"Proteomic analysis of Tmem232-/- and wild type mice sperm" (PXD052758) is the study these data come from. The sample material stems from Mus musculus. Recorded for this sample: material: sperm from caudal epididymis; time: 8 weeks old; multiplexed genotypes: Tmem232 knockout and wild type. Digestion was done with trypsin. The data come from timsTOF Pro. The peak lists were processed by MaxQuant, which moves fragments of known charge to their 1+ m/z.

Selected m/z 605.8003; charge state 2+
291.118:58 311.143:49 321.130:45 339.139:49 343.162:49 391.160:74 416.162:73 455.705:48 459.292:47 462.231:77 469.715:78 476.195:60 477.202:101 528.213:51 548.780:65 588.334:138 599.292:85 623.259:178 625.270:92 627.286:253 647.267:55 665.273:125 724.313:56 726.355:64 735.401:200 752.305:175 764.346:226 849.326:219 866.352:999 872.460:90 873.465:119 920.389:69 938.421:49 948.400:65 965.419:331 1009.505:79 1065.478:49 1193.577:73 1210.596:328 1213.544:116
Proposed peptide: NSHHFENVVK - 99%
PTMs: none | Elemental formula: C53H79N17O16 | Bonds covered: 8 of 9 | Protein: Gamma-glutamyl hydrolase (Ggh, Q9Z0L8) | Protein's organism: Mus musculus | Stretches of unproven order: V9-K10
Peak annotations: 311.143 a(3) | 321.130 b(3)-H2O | 339.139 b(3) | 343.162 int(ENV) | 391.160 int(FEN) | 459.292 y(4) | 476.195 b(4) | 548.780 y(9)^2+ | 588.334 y(5) | 623.259 b(5) | 724.313 a(6) | 735.401 y(6) | 752.305 b(6) | 849.326 b(7)-NH3 | 866.352 b(7) | 872.460 y(7) | 948.400 b(8)-NH3 | 965.419 b(8) | 1009.505 y(8) | 1210.596 precursor